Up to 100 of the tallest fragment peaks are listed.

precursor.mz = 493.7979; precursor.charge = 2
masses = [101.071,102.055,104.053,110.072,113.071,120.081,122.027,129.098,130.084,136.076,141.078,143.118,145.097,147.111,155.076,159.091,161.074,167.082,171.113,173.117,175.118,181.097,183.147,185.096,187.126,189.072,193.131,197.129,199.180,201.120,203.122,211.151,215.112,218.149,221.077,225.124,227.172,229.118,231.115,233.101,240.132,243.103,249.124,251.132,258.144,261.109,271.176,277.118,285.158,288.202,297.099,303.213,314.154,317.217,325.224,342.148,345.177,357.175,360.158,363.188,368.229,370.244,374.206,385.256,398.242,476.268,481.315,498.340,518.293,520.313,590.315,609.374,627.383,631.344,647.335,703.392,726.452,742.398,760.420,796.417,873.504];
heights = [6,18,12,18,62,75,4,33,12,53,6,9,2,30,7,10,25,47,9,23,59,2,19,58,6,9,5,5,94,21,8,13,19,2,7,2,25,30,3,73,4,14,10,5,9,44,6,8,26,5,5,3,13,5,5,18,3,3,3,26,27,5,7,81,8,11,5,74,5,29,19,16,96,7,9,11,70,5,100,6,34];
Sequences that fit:
  ILGINISEK	very strong
Elemental formula: C44H79N11O14; Calculated mass: 985.5808 Da; Matched intensity: 22%; Bond coverage: 7 of 8; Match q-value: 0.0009; Source protein: Solute carrier family 25 member 24 (SLC25A24, A0A8V0Y723); Observed mass: 985.581 Da
Ion assignments:
m/z 147.111: y(1)
m/z 363.188: y(3)
m/z 476.268: y(4)
m/z 590.315: y(5)
m/z 703.392: y(6)
m/z 760.420: y(7)
m/z 873.504: y(8)
m/z 227.172: b(2)
m/z 130.084: y(1)-NH3
m/z 258.144: y(2)-H2O
m/z 345.177: y(3)-H2O
m/z 742.398: y(7)-H2O
m/z 199.180: a(2)
m/z 102.055: imm. E

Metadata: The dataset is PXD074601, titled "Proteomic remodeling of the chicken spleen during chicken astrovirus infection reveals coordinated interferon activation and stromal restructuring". The sample comes from Gallus gallus. Recorded for this sample: strain: specific-pathogen-free White Leghorn; material: spleen; time: 4 days post-infection. Proteins were proteolysed with trypsin. The measurements were made on Q Exactive.